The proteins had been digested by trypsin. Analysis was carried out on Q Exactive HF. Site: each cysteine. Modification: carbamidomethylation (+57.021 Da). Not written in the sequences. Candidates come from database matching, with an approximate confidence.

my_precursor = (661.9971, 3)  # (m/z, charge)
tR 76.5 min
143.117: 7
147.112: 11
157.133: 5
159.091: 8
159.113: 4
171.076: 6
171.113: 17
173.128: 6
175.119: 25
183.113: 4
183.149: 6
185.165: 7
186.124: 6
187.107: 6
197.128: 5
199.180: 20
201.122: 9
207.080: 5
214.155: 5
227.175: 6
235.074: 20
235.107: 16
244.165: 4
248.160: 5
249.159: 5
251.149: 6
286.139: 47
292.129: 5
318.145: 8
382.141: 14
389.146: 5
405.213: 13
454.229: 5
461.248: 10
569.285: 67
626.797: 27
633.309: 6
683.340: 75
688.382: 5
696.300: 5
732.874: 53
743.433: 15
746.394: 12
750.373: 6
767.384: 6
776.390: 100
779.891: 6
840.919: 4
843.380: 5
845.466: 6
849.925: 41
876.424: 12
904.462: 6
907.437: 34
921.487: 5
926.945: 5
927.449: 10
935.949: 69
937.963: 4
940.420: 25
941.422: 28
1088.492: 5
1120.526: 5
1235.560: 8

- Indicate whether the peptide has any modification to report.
  No reportable modification.

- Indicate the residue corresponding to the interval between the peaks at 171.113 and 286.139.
  The residue matching the gap of 115.026 is aspartate (D), residue mass 115.027.

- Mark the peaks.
  a2+ at 143.117, int(SV-CO) at 159.113, b2+ at 171.113, y1+ at 175.119, int(SV) at 187.107, int(FS) at 235.107, b3+ at 286.139, y7++ at 461.248, y9++ at 569.285, y10++ at 626.797, y11++ at 683.340, y12++ at 732.874, y13-H2O++ at 767.384, y13++ at 776.390, b15++ at 840.919, y14++ at 849.925, y7-NH3+ at 904.462, y15++ at 907.437, y7+ at 921.487, y16-H2O++ at 926.945, y16-H2O++ isotope at 927.449, y16++ at 935.949, y9-NH3+ at 1120.526, y10-NH3+ at 1235.560

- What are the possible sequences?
  LGDFSVIDSEFSNIRER
Confidence: 99%

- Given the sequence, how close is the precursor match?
  The expected m/z is 661.9972, making the error -0.2 ppm.